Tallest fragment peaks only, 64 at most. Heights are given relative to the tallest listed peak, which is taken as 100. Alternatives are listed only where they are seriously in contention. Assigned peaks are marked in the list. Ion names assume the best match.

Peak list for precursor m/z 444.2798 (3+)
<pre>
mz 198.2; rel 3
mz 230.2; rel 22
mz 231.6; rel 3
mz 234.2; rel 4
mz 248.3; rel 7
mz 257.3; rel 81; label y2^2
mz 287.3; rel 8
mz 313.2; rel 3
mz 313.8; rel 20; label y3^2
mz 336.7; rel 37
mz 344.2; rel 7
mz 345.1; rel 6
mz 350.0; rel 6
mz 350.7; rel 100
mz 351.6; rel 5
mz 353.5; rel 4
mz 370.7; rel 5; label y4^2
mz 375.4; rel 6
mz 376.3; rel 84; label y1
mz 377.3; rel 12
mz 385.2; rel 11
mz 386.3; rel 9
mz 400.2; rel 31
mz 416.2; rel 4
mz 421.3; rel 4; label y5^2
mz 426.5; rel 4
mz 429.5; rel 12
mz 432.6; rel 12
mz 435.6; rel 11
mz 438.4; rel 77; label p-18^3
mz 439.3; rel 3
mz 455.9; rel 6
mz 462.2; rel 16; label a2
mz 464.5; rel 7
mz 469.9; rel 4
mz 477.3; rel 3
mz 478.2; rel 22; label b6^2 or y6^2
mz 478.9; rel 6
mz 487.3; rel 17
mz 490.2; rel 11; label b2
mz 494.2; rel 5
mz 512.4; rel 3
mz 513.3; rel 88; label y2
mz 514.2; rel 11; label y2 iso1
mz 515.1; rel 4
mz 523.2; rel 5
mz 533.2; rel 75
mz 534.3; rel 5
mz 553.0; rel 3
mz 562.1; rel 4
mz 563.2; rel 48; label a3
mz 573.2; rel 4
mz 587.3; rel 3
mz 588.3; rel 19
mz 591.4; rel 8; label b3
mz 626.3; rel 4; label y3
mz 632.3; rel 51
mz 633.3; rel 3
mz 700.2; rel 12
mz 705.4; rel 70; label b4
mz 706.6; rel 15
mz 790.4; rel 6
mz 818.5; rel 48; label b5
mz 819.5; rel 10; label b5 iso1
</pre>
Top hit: [+229.1629]-FITNIHK[+229.1629]
Confidence in the match: 0.99
Mods: a TMT 6/10/11-plex tag on the N-terminus and a TMT 6/10/11-plex tag on K7
Formula: C57[13C]8H105N13[15N]2O14
Theoretical neutral mass: 1329.8175 Da
Mass error: +0.1 ppm
Source protein: Ubiquitin hydrolase (PAPYR_2143, A0ABQ8UTZ8)
Position in protein: 62-68
Measured neutral mass: 1329.818 Da
Order not fixed by the main ion series: F1-I2

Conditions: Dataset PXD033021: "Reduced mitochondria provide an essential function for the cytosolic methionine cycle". The sample was obtained from Paratrimastix pyriformis. Sample conditions: material: cells; tmt channels: differential centrifugation subcellular fractions (LOPIT). Cleaved with trypsin. The spectra come from Orbitrap Fusion, and fragmentation was by CID. Fragment tolerance: 0.5 m/z.